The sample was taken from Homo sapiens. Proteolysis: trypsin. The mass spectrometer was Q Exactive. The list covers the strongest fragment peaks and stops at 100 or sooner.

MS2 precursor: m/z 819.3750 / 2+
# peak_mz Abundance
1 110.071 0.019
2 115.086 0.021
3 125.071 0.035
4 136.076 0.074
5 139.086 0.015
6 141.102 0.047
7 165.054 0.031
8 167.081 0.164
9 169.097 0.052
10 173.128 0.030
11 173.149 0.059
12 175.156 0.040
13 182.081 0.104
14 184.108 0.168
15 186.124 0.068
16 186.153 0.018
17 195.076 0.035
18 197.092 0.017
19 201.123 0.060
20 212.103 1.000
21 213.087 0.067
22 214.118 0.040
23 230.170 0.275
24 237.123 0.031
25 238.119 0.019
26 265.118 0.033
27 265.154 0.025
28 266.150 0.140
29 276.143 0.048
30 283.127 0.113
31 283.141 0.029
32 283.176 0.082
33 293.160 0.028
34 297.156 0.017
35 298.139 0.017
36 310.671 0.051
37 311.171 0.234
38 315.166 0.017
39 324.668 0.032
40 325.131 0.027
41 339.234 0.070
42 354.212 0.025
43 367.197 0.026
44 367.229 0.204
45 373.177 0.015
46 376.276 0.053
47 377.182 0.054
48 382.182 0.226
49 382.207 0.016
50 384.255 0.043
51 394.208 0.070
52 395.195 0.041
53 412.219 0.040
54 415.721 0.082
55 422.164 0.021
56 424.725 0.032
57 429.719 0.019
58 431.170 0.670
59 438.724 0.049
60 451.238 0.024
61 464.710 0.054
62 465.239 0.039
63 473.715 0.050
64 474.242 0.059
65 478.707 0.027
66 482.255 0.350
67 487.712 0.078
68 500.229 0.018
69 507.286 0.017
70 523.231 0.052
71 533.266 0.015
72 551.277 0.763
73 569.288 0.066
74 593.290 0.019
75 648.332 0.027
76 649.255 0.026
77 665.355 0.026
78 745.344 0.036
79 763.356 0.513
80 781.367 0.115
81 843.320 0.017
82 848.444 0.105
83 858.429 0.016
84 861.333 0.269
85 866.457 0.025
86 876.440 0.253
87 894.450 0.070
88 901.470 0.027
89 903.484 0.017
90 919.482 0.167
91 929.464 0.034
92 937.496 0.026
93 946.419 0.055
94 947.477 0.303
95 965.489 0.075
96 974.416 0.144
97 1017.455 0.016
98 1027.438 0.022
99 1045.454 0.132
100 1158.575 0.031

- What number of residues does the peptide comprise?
  The peptide has 12 residues.

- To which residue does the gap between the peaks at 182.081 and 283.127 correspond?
  Measured gap 101.046 versus residue mass 101.048: a match to threonine (T).

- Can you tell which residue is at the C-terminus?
  The residue is tyrosine (Y).

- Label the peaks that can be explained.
  212.103 = internal PN; 551.277 = b3-H3PO4; 763.356 = b5-H3PO4; 482.255 = b2; 947.477 = b7-H3PO4; 230.170 = whole tag; 861.333 = b5; 876.440 = b6-H3PO4; 311.171 = internal PNV; 367.229 = b1; 184.108 = internal PN-CO; 974.416 = b6; 1045.454 = b7; 283.127 = y2; 182.081 = y1; 487.712 = b6++; 136.076 = immonium Y; 339.234 = a1; 186.124 = internal NV-CO; 213.087 = internal PD; 201.123 = internal VT; 474.242 = b7-H3PO4++; 946.419 = a6; 523.231 = b7++; 169.097 = internal AP; 438.724 = b6-H3PO4++; 141.102 = internal AP-CO; 412.219 = internal PNVT; 214.118 = internal NV; 265.118 = y2-H2O; 1158.575 = b9-H3PO4; 173.128 = internal VT-CO; 283.141 = internal APN; 478.707 = b6-H2O++; 648.332 = b4-H3PO4; 649.255 = b3; 1027.438 = b7-H2O; 110.071 = immonium H; 593.290 = y5; 315.166 = internal NVT; 297.156 = internal NVT-H2O; 843.320 = b5-H2O; 382.207 = internal APNV; 1017.455 = a7

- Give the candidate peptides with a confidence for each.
  [TMT6plex]-HDS[Phospho]PDLAPNVTY 0.99

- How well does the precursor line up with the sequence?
  Calculated m/z 819.3741 implies an error of +1.1 ppm.